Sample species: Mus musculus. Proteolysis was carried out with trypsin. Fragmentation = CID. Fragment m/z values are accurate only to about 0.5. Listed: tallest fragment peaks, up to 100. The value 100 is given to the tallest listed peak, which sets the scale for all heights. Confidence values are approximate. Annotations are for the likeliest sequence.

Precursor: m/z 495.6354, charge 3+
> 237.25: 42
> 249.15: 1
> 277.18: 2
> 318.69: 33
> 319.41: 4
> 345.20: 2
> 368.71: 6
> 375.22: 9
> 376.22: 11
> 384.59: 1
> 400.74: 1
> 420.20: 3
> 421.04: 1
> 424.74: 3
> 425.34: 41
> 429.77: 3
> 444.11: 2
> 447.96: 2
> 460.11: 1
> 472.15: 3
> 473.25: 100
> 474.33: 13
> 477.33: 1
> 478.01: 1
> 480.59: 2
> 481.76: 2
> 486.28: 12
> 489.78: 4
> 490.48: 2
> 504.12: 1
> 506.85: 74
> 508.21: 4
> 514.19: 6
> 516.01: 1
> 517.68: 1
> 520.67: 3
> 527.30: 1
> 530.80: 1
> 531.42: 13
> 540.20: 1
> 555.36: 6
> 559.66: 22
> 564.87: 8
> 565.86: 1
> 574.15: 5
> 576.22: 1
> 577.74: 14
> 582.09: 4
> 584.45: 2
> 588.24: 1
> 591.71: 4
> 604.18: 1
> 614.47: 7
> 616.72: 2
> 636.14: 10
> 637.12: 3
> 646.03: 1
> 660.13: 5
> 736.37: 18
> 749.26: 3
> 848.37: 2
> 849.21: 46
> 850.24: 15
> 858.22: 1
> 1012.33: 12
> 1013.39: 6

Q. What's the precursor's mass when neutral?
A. 1483.884 Da. Working: subtract the proton mass 1.00728 from the m/z, then multiply by 3.

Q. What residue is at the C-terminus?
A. Lysine, i.e. K.

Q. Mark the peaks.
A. 473.25 (y2 or y6^2), 506.85 (b6^2), 849.21 (b5), 237.25 (y2^2), 425.34 (b5^2), 318.69 (y3^2), 736.37 (b4), 850.24 (b5 isotope), 1012.33 (b6), 376.22 (y1), 636.14 (y3), 375.22 (y4^2), 368.71 (b4^2), 1013.39 (b6 isotope), 749.26 (y4), 424.74 (y5^2), 848.37 (y5)

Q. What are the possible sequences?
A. (tmt)-FYPVLYPK(tmt)
Confidence: very high

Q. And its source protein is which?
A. Rap1 GTPase-activating protein 1 (Rap1gap, A2ALS5), residues 169 to 176.

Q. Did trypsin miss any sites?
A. None were missed.